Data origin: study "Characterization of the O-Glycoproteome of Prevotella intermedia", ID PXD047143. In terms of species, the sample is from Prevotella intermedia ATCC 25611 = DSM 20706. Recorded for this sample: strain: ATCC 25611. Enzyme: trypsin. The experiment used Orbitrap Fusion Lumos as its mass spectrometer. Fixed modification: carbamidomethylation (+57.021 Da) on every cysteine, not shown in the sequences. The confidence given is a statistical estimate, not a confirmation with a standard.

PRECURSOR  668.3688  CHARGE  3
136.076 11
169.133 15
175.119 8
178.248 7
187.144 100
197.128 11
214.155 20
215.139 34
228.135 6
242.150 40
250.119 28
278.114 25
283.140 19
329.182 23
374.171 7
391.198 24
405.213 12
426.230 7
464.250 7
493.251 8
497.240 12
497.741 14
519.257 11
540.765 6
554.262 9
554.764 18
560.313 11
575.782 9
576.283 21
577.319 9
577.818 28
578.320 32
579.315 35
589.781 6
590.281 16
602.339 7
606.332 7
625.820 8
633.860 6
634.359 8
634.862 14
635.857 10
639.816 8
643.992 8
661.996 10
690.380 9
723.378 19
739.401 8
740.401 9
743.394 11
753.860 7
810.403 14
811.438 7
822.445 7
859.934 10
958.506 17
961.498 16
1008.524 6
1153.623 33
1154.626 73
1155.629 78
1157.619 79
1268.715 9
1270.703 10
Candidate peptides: {"TLNYLQIPVFAHLAW[+3.9949]GR": 0.85}
Mods: oxidation to kynurenine on W15
Chemical formula: C95H143N25O23
Matched intensity: 36%
Backbone bonds with an ion: 9 of 16
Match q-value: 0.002
Order taken from the database: T1-L2, Y4-Q6, P8-V9, F10-A11, A14-G16
Fragment assignments:
  175.12 y1
  493.25 y4
  606.33 y5
  743.39 y6
  961.50 y8
  1157.62 y10
  579.32 y10^2
  1270.70 y11
  635.86 y11^2
  215.14 b2
  329.18 b3
  197.13 b2-H2O
  690.38 b12-H2O^2
  187.14 a2
  391.20 internal-LNY
  405.21 internal-YLQ
  519.26 internal-NYLQ
  136.08 imm(Y)